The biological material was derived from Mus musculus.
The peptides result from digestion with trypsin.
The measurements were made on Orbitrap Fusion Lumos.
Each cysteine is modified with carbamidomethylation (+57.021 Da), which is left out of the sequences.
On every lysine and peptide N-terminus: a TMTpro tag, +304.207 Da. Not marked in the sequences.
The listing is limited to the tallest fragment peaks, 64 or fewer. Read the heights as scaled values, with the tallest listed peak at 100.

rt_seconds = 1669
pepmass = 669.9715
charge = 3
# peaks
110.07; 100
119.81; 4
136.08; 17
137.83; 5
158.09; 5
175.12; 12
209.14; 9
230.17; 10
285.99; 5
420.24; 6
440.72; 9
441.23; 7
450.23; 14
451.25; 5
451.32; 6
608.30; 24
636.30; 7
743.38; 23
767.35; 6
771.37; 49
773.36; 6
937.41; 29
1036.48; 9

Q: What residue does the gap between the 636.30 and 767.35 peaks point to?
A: A gap of 131.05 fits methionine (M), residue mass 131.04.

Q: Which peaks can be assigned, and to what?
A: 175.12 y1, 450.23 y4, 636.30 y6, 767.35 y7, 420.24 b1, 608.30 b3, 771.37 b4, 158.09 y1-NH3, 937.41 y9-CH4SO, 1036.48 y10-CH4SO, 743.38 a4, 110.07 imm H, 136.08 imm Y

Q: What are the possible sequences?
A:
  DMGYHVSM(+15.99)MADSTSR: strong, 85%
  DMGYHVSMM(+15.99)ADSTSR: very weak, 15%
The fragments leave the site open.

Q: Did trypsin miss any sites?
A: Zero missed sites.

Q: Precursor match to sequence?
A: A theoretical m/z of 669.9680 puts the error at +5.3 ppm.

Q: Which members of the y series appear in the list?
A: y1, y4, y6 and y7.